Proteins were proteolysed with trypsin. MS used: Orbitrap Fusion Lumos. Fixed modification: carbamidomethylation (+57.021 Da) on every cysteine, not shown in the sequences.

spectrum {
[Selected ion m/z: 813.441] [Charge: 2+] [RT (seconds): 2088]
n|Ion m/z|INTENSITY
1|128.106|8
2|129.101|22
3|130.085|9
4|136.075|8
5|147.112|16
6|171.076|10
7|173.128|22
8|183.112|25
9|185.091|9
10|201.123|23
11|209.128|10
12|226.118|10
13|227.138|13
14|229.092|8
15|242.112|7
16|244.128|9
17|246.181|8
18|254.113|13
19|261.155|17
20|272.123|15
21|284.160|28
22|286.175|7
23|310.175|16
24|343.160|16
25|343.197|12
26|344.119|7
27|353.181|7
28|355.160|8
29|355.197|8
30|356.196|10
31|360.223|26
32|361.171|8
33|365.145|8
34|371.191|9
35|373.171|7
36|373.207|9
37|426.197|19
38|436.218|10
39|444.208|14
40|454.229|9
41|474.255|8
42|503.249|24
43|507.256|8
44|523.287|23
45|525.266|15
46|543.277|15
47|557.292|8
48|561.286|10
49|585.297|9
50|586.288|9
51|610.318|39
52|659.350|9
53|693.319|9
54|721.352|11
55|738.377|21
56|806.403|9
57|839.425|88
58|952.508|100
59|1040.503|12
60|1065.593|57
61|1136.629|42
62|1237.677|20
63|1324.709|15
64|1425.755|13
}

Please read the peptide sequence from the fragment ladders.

The precursor's neutral mass is 1624.867 Da, given m/z 813.441 and charge 2+.

y series, C-terminal residue first, counted from water plus a proton (19.018):
y1 147.112: +128.094 = K
y2 246.181: +99.069 = V
y3 360.223: +114.042 = N
y4 523.287: +163.064 = Y
y5 610.318: +87.031 = S
y6 738.377: +128.059 = Q
y7 839.425: +101.048 = T
y8 952.508: +113.083 = L/I
y9 1065.593: +113.085 = L/I
y10 1136.629: +71.036 = A
y11 1237.677: +101.048 = T
y12 1324.709: +87.032 = S
y13 1425.755: +101.046 = T
Going from the last y ion to the whole peptide (MH+): 200.12 = possibly L/I + S, or T + V (order not shown)

Series: b; read from: N-terminus; start: a proton (1.007):
b2 201.123: +200.116 = possibly L/I + S, or T + V (order not shown)
b ion 561.286: +360.163 = a gap, left open

These steps get as far as (200.116 Da)TSTALLTQSYNVK, leaving the gaps open. L = Leu or Ile.

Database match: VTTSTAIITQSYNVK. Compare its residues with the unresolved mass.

The gap of 200.116 is VT, calculated 200.116.
Total: 1624.867 Da calculated, 1624.867 Da from the precursor.

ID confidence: 0.99
Fragment annotation:
* 147.112 = y1
* 246.181 = y2
* 360.223 = y3
* 523.287 = y4
* 610.318 = y5
* 738.377 = y6
* 839.425 = y7
* 952.508 = y8
* 1065.593 = y9
* 1136.629 = y10
* 1237.677 = y11
* 1324.709 = y12
* 1425.755 = y13
* 201.123 = b2
* 561.286 = b6
* 129.101 = y1-H2O
* 130.085 = y1-NH3
* 343.197 = y3-NH3
* 721.352 = y6-NH3
* 183.112 = b2-H2O
* 284.160 = b3-H2O
* 371.191 = b4-H2O
* 543.277 = b6-H2O
* 173.128 = a2
* 286.175 = int TAI
* 361.171 = int TSTA
* 365.145 = int SYN
* 373.207 = int STAI
* 136.075 = imm. Y